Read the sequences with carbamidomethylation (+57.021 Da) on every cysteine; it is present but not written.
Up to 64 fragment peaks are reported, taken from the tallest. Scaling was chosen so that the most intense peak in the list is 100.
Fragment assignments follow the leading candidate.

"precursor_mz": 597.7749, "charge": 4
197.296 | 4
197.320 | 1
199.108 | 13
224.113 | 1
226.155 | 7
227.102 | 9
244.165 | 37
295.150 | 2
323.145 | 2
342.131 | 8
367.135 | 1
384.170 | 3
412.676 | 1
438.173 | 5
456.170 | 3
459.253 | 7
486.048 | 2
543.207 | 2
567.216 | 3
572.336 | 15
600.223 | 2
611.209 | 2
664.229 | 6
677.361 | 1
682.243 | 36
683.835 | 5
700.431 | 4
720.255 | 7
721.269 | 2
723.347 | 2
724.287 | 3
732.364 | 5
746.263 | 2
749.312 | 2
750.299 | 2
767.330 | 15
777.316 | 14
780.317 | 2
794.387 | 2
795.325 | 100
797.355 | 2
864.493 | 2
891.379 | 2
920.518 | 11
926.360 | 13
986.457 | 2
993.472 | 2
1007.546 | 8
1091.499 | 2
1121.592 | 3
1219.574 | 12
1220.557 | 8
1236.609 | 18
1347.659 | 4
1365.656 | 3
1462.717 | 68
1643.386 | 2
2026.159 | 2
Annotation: 199.108 PE-CO internal, 226.155 y_2-H2O, 227.102 PE internal, 244.165 y_2, 295.150 a_4, 323.145 b_4, 342.131 PED internal, 367.135 GGHD internal, 438.173 b_5, 456.170 PEDN internal, 459.253 y_4, 567.216 b_6, 572.336 y_5, 600.223 PEDNSG internal, 664.229 b_7-H2O, 682.243 b_7, 700.431 y_6, 723.347 y_13-NH3 2+, 767.330 a_8, 777.316 b_8-H2O, 795.325 b_8, 920.518 y_8, 926.360 b_9, 1007.546 y_9, 1121.592 y_10, 1219.574 y_11-NH3, 1236.609 y_11, 1347.659 y_12-H2O, 1365.656 y_12, 1462.717 y_13
Peptide matches:
1. AGGHDEDLMPEDNSGYKLSQPK - 0.99
Formula: C100H154N28O38S
Calculated mass: 2387.0700 Da
Mass error: +0.2 ppm
Matched intensity: 86%
Cleavages seen: 15 of 21
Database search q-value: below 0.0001
Protein match: Rho GDP-dissociation inhibitor (SMACR_04679, A0A8S8ZS16)
Protein positions: 2-23
Precursor neutral mass: 2387.070 Da

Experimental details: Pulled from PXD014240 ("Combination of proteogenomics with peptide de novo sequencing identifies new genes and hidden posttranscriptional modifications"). This sample is of Sordaria macrospora origin. Sample details: strain: R19027 (wild type); genotype: wild type; genome: PRJNA391581; material: mycelium; time: 7 days; medium: BMM liquid medium; method: trypsin digestion, pH 8. The proteins were cleaved with trypsin.